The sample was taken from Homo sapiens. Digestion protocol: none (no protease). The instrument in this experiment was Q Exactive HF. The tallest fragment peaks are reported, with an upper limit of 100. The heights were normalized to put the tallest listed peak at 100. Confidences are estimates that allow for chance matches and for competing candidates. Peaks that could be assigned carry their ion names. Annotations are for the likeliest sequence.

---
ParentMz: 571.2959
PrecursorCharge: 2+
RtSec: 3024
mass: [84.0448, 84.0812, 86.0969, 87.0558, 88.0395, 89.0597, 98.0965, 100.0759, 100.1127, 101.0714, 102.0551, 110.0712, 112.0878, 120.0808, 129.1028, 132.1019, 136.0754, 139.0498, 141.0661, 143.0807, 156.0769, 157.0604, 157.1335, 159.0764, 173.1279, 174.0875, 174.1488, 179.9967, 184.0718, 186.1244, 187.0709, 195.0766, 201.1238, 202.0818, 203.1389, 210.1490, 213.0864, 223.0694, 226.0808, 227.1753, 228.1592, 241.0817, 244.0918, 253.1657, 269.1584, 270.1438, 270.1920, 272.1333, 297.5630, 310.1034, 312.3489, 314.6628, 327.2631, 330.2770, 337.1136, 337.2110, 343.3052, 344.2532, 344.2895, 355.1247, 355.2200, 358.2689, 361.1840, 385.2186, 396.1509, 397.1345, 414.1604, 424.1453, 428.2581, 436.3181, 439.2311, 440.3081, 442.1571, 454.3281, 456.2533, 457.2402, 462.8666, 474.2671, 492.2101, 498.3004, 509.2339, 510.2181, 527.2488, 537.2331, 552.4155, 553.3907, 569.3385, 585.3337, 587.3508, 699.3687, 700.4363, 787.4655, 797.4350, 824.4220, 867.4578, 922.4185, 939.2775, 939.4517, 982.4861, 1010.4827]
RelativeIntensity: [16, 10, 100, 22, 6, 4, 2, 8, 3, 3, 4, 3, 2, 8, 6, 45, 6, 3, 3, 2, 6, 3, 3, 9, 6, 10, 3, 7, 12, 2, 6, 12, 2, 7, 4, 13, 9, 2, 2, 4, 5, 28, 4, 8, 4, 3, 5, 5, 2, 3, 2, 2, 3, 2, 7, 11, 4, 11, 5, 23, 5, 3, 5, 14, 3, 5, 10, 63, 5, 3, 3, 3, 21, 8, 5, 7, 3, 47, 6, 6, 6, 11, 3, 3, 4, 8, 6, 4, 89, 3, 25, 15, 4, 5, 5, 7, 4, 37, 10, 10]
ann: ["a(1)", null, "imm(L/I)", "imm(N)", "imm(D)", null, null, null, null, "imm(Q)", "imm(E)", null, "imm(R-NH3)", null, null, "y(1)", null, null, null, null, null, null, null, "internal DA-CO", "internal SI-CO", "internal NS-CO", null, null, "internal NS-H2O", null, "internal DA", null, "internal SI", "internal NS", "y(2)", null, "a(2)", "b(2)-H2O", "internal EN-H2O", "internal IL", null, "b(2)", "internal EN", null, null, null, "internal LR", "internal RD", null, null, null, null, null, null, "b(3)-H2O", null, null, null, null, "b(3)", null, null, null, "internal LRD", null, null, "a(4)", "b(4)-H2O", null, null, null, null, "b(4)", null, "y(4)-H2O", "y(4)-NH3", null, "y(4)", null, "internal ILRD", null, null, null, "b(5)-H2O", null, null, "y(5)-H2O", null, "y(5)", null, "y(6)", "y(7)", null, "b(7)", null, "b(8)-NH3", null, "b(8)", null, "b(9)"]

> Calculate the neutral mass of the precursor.
Evaluating 2 × (m/z − 1.00728) gives 1140.577 Da.

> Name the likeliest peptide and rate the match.
1. [-17.0265]-QENSILRDAL	near certain, 99%

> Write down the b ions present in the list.
b2, b3, b4, b7, b8 and b9.